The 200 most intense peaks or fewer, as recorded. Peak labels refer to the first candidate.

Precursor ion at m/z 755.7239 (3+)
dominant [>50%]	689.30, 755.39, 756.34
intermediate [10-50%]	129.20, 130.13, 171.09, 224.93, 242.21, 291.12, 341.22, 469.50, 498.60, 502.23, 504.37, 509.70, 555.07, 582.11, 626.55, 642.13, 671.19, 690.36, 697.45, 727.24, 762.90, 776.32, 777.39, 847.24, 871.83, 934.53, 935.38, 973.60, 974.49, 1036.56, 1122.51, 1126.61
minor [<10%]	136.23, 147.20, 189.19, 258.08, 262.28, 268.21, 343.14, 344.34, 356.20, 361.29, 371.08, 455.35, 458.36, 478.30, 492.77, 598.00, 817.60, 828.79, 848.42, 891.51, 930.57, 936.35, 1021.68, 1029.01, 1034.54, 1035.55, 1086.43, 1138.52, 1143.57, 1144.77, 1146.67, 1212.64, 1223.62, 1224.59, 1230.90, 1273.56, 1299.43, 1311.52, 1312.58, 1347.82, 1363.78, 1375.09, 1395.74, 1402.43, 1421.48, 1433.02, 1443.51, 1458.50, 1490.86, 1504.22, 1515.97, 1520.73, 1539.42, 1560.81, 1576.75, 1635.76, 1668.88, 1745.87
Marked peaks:
129.20,y1-H2O
147.20,y1
242.21,b2
291.12,y3
343.14,a3
371.08,b3
478.30,b9^2
689.30,y7
690.36,y7 iso1
697.45,b6
776.32,y8
847.24,y9
848.42,y9 iso1
891.51,y19^2
934.53,y10
935.38,y10 iso1
1035.55,y11
1122.51,y12
1143.57,b11
1212.64,b12-H2O
1223.62,y13
1224.59,y13 iso1
1576.75,b16
Best candidate: LKEINVGSNSTSTSASPSTLSGK
Confidence: 99%
Modified residues: none
Chemical formula: C93H161N27O38
Theoretical neutral mass: 2264.1496 Da
Cleavages seen: 14 of 22
Precursor neutral mass: 2264.150 Da
Residues the ladder does not order: L1-K2, N5-V6, G7-N9, P17-L20, S21-G22

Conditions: Species: Xenopus laevis. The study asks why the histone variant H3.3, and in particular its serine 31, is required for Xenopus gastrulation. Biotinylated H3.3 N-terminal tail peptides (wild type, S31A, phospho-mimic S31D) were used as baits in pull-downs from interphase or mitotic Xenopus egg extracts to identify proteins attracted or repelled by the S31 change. Proteolysis was carried out with trypsin. Fragmentation by HCD; spectra measured on Orbitrap Fusion. Fragment m/z values are accurate only to about 0.5.